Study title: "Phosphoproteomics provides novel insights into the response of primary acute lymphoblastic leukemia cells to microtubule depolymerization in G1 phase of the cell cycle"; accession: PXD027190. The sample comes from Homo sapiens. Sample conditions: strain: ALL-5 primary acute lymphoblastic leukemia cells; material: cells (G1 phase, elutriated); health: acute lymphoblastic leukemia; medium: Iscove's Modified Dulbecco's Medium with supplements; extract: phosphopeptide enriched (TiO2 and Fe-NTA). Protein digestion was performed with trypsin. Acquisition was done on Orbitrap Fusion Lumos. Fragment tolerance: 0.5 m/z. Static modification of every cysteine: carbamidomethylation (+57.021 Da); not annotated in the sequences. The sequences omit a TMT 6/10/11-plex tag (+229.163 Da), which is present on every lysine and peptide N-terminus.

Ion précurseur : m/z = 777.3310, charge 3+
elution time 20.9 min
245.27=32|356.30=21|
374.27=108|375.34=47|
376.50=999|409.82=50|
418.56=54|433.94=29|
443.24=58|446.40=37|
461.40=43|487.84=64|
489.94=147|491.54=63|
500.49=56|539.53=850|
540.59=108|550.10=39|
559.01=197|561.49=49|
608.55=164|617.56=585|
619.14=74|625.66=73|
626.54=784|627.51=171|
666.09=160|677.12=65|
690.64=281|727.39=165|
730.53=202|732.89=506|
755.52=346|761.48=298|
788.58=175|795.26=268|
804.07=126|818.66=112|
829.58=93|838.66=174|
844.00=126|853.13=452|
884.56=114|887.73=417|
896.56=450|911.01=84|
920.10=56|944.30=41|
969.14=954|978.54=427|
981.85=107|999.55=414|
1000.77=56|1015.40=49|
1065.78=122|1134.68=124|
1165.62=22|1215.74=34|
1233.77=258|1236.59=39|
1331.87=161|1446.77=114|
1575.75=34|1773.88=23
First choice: SEDEAGCSS(+79.97)VDEESYK
Estimated probability: 70%
Competing matches: SEDEAGCS(+79.97)SVDEESYK (prob. 30%)
Organism: Homo sapiens
Measured neutral mass: 2328.971 Da
Annotated peaks (top candidate): y1 (376.50), b6^2+ (409.82), b2 (446.40), b7^2+ (489.94), y6^2+ (500.49), y2 (539.53), y2 isotope (540.59), y7^2+ (550.10), b3 (561.49), y3-H2O (608.55), y3 (626.54), y3 isotope (627.51), y9^2+ (677.12), b4 (690.64), y4 (755.52), b5 (761.48), b12^2+ (788.58), b13-H3PO4^2+ (804.07), b6 (818.66), b13-H2O^2+ (844.00), b13^2+ (853.13), y5 (884.56), b14-H2O^2+ (887.73), b14^2+ (896.56), b15-H2O^2+ (969.14), b7 (978.54), y6 (999.55), b9-H3PO4 (1134.68), b10-H3PO4 (1233.77), b11 (1446.77), b12 (1575.75), b14-H2O (1773.88)